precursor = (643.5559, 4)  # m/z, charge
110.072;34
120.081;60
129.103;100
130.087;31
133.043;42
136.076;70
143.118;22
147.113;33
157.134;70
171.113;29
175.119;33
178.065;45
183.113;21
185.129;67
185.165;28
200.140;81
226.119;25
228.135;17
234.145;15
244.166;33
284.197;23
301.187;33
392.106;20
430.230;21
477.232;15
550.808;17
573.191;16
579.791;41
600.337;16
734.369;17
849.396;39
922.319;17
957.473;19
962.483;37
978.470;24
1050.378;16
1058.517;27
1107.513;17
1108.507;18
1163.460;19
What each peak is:
- y1 +K, 147.113
- y2 +S, 234.145
- y4 +EN, 477.232
- y6 +KE, 734.369
- y7 +D, 849.396
- y8 +L, 962.483
- b2 +LA, 185.129
- b3 +V, 284.197
- y1-H2O, 129.103
- y1-NH3, 130.087
- y9-NH3, 1108.507
- a2, 157.134
- int. AV-CO, 143.118
- int. AV, 171.113
- imm. H, 110.072
- imm. F, 120.081
- imm. C(cam), 133.043
- imm. Y, 136.076
Call: LAVLGSC[Carbamidomethyl]HMFSDQYLDKEENSK
Certainty: 0.90
Alternative assignments: none
Elemental formula: C110H171N29O38S2; Share of listed intensity explained: 55%; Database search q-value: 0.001; Taxon: Mus musculus; Observed mass: 2570.194 Da; Residues the ladder does not order: L1-A2, L4-Y14, K17-E18, E19-N20
Likely interfering peptide: C[Carbamidomethyl]C[Carbamidomethyl]AADDKEAC[Carbamidomethyl]FAVEGPK, charge 3, m/z 643.27; its peaks: y2 244.166, y3 301.187, b3 392.106, y4 430.230, y6 600.337, y9 978.470, y10 1107.513

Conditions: The sample material stems from Mus musculus. Sample details: strain: C57BL/6J; material: isolated lung alveolar type 2 cells; genotype: Sftpc I73T knock-in (I73T/CreERT). enzyme=trypsin. Note that the data were acquired on Q Exactive HF with HCD fragmentation.